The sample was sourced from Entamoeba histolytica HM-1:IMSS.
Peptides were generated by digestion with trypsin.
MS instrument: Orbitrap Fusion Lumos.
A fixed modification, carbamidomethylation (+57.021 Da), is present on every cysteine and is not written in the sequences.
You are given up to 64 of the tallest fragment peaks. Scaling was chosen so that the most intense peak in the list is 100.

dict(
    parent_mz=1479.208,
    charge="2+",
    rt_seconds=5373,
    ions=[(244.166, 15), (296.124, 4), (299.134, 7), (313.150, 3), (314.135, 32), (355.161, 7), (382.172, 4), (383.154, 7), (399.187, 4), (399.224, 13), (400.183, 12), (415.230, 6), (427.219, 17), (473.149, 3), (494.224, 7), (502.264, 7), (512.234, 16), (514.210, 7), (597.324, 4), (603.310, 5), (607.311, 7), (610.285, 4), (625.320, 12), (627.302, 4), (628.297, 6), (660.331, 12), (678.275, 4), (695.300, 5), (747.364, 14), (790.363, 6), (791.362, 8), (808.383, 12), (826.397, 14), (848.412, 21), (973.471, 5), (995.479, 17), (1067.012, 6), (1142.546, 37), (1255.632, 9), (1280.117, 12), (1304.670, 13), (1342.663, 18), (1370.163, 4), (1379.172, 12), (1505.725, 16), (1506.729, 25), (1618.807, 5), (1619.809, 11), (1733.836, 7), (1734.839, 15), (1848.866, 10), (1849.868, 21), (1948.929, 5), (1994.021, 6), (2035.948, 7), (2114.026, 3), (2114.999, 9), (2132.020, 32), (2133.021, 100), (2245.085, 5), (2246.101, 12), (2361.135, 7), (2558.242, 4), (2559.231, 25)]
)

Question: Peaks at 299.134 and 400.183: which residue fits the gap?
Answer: It works out to 101.049, which fits threonine (T) (residue mass 101.048).

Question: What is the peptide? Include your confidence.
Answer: SNPTPTDLPSVDDIYSIFFTSGTSGNPK
Est. probability: 0.99

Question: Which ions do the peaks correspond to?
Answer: 244.166 y(2), 296.124 int PTD-18, 299.134 b(3), 313.150 int NPT, 314.135 int PTD, 382.172 b(4)-18, 383.154 b(4)-17, 399.187 int PSVD, 400.183 b(4), 415.230 y(4), 427.219 int PTDL, 502.264 y(5), 512.234 int PTPTD, 603.310 y(6), 625.320 int PTPTDL, 627.302 int PSVDDI, 660.331 y(7), 695.300 b(7)-18, 747.364 y(8), 808.383 b(8)-18, 826.397 b(8), 848.412 y(9), 995.479 y(10), 1142.546 y(11), 1255.632 y(12), 1342.663 y(13), 1370.163 y(26)-17^2, 1505.725 y(14), 1506.729 y(14)+i, 1618.807 y(15), 1733.836 y(16), 1848.866 y(17), 1849.868 y(17)+i, 2114.026 y(20)-18, 2114.999 y(20)-17, 2132.020 y(20), 2245.085 y(21), 2246.101 y(21)+i, 2558.242 y(24)

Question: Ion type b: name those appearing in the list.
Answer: b3, b4 and b8.